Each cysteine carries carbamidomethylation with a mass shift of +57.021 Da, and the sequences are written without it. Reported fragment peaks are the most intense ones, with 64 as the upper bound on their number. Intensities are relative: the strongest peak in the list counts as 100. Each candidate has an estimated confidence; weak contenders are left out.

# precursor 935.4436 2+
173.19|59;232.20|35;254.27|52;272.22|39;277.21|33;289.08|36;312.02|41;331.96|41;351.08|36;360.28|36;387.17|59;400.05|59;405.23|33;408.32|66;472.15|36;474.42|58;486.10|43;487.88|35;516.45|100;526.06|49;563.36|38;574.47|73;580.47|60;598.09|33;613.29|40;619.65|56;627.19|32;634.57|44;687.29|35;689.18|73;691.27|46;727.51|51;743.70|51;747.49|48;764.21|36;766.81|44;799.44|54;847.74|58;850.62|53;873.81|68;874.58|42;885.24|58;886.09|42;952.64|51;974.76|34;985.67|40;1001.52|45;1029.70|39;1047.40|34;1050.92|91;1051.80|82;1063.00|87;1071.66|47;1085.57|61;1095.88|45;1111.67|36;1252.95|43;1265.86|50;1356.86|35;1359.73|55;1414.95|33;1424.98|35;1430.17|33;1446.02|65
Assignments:
272.22: y2 +PR
885.24: y7
1071.66: y9 +SV
1265.86: y11 +HG
799.44: b7
351.08: a3
886.09: y7 iso1
Top hit: FACPEHGSVLEELEPR (prob. 90%)
Intensity explained: 10% | Cleavages seen: 4 of 15 | Stretches of unproven order: F1-E5, H6-G7, S8-V9, L10-E14, P15-R16

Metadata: The sample derives from Deinococcus radiodurans R1 = ATCC 13939 = DSM 20539. Experimental condition: strain: R1 (ATCC 13939); material: whole-cell lysate; genotype: wild type; treatment: 8-oxoG-modified RNA bait; medium: TGY; time: harvested at OD600 0.8; extract: RNA affinity pull-down eluate. Digest: trypsin. Fragmented by HCD. Low-resolution MS/MS; allow 0.5 m/z on fragment masses.